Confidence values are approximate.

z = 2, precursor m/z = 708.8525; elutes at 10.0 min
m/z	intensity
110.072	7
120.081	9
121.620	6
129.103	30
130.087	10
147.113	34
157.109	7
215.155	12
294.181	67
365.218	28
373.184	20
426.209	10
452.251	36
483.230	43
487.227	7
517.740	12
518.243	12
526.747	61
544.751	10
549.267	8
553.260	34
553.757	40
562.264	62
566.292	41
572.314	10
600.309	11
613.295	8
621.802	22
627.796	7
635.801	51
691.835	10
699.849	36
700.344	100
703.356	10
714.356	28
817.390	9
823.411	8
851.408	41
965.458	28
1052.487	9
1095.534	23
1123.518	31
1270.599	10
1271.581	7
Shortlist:
1) RSENINHNSAFK 0.99
PTMs: none
Theoretical neutral mass: 1415.6906 Da
Precursor mass error: -0.1 ppm
Intensity explained: 93%
Cleavages seen: 9 of 11
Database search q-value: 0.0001
Protein match: Complement component C6 (C6, P13671)
Taxon: Homo sapiens
Precursor neutral mass: 1415.690 Da
Assignments:
110.072 Imm-H
120.081 Imm-F
129.103 y1-18
130.087 y1-17
147.113 y1
294.181 y2
365.218 y3
373.184 b3
426.209 b7^2
452.251 y4
483.230 b8^2
487.227 b4
517.740 b9-18^2
518.243 b9-18^2 M+1
526.747 b9^2
549.267 y5-17
553.260 b10-18^2
553.757 b10-17^2
562.264 b10^2
566.292 y5
572.314 a5
600.309 b5
621.802 y11-18^2
635.801 b11^2
699.849 p-18^2
700.344 p-17^2
703.356 y6
714.356 b6
817.390 y7
823.411 a7
851.408 b7
965.458 b8
1052.487 b9
1095.534 a10
1123.518 b10
1270.599 b11

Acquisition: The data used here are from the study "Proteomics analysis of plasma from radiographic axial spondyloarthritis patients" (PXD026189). The sample was sourced from Homo sapiens. Sample conditions: material: depleted plasma; treatment: adalimumab; clinical group: axial spondyloarthritis, responder. Proteins were proteolysed with trypsin. Measurements were performed with Q Exactive HF as the instrument.